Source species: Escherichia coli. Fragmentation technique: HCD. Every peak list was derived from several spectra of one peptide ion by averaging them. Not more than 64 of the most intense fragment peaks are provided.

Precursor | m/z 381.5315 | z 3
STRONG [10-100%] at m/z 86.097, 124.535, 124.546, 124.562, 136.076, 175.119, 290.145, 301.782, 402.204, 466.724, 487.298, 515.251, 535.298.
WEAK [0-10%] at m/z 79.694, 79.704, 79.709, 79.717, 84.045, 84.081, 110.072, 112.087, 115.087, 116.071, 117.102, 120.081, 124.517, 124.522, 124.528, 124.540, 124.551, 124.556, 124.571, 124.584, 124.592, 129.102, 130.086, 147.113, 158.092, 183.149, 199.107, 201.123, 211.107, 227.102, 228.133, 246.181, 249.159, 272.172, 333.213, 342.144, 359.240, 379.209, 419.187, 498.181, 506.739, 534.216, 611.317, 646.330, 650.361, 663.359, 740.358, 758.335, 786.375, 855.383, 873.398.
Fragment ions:
| m/z | ion |
|---|---|
| 175.119 | y1+ +R |
| 290.145 | y2+ +D |
| 419.187 | y3+ +E |
| 534.216 | y4+ +D |
| 402.204 | y6++ +LR |
| 466.724 | y7++ +E |
| 515.251 | y8++ +P |
| 158.092 | y1-NH3+ |
| 786.375 | y6-NH3+ |
| 506.739 | y8-NH3++ |
| 183.149 | a2+ |
| 199.107 | internal-PE-CO |
| 227.102 | internal-PE |
| 611.317 | internal-PELRD |
| 740.358 | internal-PELRDE |
| 84.045 | imm. E-H2O |
| 86.097 | imm. L/I |
| 112.087 | imm. R-NH3 |
Best candidate: LPELRDEDR
Reliability: 0.99
Next best: none in contention
Mods: none | Matched intensity: 48% | Bonds covered: 7 of 8 | From protein: Cysteine desulfuration protein SufE (sufE, P76194) | Location: 34-42 | Species: Escherichia coli | Residues the ladder does not order: L4-R5